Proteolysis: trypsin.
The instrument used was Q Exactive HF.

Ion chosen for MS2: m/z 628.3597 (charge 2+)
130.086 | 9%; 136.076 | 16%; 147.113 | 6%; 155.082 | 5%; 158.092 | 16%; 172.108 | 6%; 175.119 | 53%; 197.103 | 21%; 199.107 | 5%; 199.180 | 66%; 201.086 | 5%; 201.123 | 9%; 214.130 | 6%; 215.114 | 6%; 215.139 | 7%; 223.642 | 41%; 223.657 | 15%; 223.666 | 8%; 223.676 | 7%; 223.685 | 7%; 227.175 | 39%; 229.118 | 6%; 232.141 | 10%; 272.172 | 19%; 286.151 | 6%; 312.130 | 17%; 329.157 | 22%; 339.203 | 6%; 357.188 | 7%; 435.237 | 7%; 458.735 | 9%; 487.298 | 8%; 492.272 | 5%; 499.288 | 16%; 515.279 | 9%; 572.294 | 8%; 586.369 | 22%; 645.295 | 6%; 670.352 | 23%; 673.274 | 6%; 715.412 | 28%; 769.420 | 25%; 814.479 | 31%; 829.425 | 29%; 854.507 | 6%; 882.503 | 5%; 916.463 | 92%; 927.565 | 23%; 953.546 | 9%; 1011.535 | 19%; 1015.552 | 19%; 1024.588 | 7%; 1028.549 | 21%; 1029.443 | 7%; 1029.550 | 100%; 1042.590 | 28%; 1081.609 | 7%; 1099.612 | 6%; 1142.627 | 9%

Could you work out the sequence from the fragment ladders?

The precursor at m/z 628.3597, charge 2+, has a neutral mass of 1254.705 Da.

y ladder (C-terminus first), start = water + proton (19.018):
y1 175.119: +156.101 = R
y2 232.141: +57.022 = G
y? 487.298: +255.157 = possibly R + V (order not shown)
y? 586.369: +99.071 = V
y? 715.412: +129.043 = E
y? 814.479: +99.067 = V
y? 927.565: +113.086 = L/I
y? 1042.590: +115.025 = D
Last y -> MH+ (whole peptide): 213.12 = possibly G + R, or N + V (order not shown)

With a proton (1.007) as the starting point, the b ladder from the N-terminus reads:
b2 214.130: +213.123 = possibly G + R, or N + V (order not shown)
b3 329.157: +115.027 = D
b? 670.352: +341.195 = a gap of unknown composition
b? 769.420: +99.068 = V
b? 882.503: +113.083 = L/I
b? 953.546: +71.043 = A
b? 1024.588: +71.042 = A
b? 1081.609: +57.021 = G
From the last b ion to the whole peptide (MH+, less water): 156.09 = R

These steps get as far as <213.123>DLVEVLAAGR, leaving the gaps open. L stands for leucine or isoleucine, which have the same mass.

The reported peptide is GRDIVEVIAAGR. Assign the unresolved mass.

213.123: GR, 213.123 by calculation
Its calculated mass is 1254.704 Da, and the precursor gives 1254.705.

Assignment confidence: 0.99
Fragment matches:
mz,ion
175.119,y1
232.141,y2
487.298,y5
586.369,y6
715.412,y7
814.479,y8
927.565,y9
1042.590,y10
214.130,b2
329.157,b3
670.352,b6
769.420,b7
882.503,b8
953.546,b9
1024.588,b10
1081.609,b11
158.092,y1-NH3
215.114,y2-NH3
286.151,y3-NH3
357.188,y4-NH3
197.103,b2-NH3
312.130,b3-NH3
854.507,a8